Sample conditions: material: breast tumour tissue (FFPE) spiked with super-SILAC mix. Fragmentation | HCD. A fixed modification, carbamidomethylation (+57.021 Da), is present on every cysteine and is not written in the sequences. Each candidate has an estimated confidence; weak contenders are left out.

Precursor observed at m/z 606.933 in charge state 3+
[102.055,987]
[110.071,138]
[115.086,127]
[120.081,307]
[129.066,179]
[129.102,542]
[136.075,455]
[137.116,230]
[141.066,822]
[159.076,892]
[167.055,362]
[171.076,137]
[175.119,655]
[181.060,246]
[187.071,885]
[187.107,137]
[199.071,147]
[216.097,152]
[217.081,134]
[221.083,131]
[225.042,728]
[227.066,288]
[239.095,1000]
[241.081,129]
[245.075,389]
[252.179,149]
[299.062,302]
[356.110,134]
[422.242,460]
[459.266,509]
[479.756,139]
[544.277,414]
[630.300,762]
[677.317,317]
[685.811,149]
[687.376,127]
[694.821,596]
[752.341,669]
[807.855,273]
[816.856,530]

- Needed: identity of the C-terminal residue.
  Arginine, symbol R.

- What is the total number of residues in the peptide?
  16 residues in total.

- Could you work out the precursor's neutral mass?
  It comes to 1817.777 Da, via (m/z − 1.00728) × 3.

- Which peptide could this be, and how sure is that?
  1. GEEDEGDEDRLDNAVR - very strong

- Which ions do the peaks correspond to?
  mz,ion
175.12,y1
459.27,y4
687.38,y6
422.24,y7²⁺
479.76,y8²⁺
544.28,y9²⁺
630.30,y11²⁺
694.82,y12²⁺
752.34,y13²⁺
816.86,y14²⁺
187.07,b2
685.81,y12-H2O²⁺
807.86,y14-H2O²⁺
159.08,a2
217.08,int. ED-CO
227.07,int. ED-H2O
245.08,int. ED
102.06,Imm-E

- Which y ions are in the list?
  y1, y4, y6, y7, y8, y9, y11, y12, y13 and y14.

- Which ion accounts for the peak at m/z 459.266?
  m/z 459.266 is y4: the last 4 residues (NAVR), charge 1+.